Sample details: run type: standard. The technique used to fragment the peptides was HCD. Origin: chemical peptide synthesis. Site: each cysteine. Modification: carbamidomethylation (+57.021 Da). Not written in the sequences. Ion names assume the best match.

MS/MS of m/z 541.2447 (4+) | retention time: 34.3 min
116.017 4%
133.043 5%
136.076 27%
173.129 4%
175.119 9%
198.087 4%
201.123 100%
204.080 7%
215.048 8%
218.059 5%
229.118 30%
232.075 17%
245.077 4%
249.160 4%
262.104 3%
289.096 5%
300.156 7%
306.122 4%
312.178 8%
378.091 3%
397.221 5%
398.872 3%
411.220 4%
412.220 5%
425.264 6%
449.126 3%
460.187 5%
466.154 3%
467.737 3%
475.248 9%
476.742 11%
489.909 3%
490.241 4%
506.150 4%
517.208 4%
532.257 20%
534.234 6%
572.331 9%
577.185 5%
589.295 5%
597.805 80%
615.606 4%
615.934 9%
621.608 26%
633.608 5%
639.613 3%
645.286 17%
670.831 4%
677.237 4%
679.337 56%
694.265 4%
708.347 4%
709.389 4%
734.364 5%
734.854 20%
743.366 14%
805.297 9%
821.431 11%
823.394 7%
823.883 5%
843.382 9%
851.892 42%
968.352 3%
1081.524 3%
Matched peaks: 175.119 (y(1)); 312.178 (y(2)); 425.264 (y(3)); 572.331 (y(4)); 709.389 (y(5)); 412.220 (y(6)²⁺); 476.742 (y(7)²⁺); 1081.524 (y(8)); 597.805 (y(9)²⁺); 398.872 (y(9)³⁺); 679.337 (y(10)²⁺); 743.366 (y(11)²⁺); 851.892 (y(13)²⁺); 621.608 (y(14)³⁺); 645.286 (y(15)³⁺); 229.118 (b(2)); 300.156 (b(3)); 460.187 (b(4)); 517.208 (b(5)); 677.237 (b(6)); 805.297 (b(7)); 467.737 (y(7)-H2O²⁺); 532.257 (y(8)-H2O²⁺); 589.295 (y(9)-NH3²⁺); 734.364 (y(11)-H2O²⁺); 734.854 (y(11)-NH3²⁺); 843.382 (y(13)-NH3²⁺); 201.123 (a(2)); 204.080 (AC-CO internal); 218.059 (CG internal); 232.075 (AC internal); 289.096 (CQ internal); 378.091 (CGC internal); 449.126 (ACGC internal); 506.150 (CGCQ internal); 133.043 (immonium C(cam)); 136.076 (immonium Y)
Candidates, best first: {"DIACGCQYLEENHFIHR": "high, 99%"}
Monoisotopic mass: 2160.9469 Da; Precursor error: +1.3 ppm; Explained intensity: 81%; Observed mass: 2160.950 Da; Order taken from the database: D1-I2